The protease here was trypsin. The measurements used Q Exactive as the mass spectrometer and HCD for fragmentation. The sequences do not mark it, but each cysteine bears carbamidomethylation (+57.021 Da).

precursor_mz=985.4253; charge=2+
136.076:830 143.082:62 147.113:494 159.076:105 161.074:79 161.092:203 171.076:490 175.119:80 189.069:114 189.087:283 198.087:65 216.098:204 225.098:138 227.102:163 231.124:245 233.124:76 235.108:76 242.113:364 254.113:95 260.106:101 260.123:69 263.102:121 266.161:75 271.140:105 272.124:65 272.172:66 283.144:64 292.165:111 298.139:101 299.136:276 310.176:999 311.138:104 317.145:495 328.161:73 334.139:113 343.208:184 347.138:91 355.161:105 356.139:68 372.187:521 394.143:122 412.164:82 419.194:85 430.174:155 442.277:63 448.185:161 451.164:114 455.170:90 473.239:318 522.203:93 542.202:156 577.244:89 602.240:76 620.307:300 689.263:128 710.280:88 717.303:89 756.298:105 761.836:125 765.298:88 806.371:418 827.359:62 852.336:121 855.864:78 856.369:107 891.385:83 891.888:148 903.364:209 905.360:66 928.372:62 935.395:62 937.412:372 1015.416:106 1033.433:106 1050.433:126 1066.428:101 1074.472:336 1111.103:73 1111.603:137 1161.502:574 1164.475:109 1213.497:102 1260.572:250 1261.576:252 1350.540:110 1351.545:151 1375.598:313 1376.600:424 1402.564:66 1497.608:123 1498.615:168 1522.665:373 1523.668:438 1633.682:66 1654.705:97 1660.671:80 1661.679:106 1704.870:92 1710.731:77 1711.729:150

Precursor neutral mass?
1968.836 Da, calculated as (m/z − 1.00728) × 2.

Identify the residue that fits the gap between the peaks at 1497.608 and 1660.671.
The interval measures 163.063 and matches tyrosine (Y), residue mass 163.063.

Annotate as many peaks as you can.
imm Y 136.076, y1 147.113, internal SA 159.076, internal GM-CO 161.074, a2 161.092, b2-H2O 171.076, internal GM 189.069, b2 189.087, internal SAG-H2O 198.087, internal SAG 216.098, internal SH 225.098, internal FD-CO 235.108, b3-H2O 242.113, internal AGM 260.106, b3 260.123, internal FD 263.102, internal FY-CO 283.144, y2-H2O 292.165, b4-H2O 299.136, y2 310.176, internal FY 311.138, b4 317.145, internal GEF 334.139, internal SAGM 347.138, internal SHM 356.139, internal MFD 394.143, b5-H2O 430.174, b5 448.185, internal GMFD 451.164, internal HMGE 455.170, y3 473.239, b6-H2O 577.244, y4 620.307, b7 710.280, y12 2+ 761.836, y6 806.371, y13 2+ 827.359, y14 2+ 855.864, y14 2+ isotope 856.369, y15 2+ 891.385, y15 2+ isotope 891.888, b16-H2O 2+ 903.364, y7 937.412, b10 1033.433, y8 1074.472, y9 1161.502, b11 1164.475, y10 1260.572, y10 isotope 1261.576, b13 1350.540, b13 isotope 1351.545, y11 1375.598, y11 isotope 1376.600, b14 1497.608, b14 isotope 1498.615, y12 1522.665, y12 isotope 1523.668, b15 1660.671, b15 isotope 1661.679, y14 1710.731, y14 isotope 1711.729

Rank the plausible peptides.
{"TSAGMFDVSHMGEFYYK": "99%"}

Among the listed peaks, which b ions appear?
b2, b3, b4, b5, b7, b10, b11, b13, b14 and b15.

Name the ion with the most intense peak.
At m/z 310.176: y2, corresponding to the last 2 residues (YK), charge 1+.

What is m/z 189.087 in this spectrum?
The m/z 189.087 peak is b2, meaning the first 2 residues (TS), charge 1+.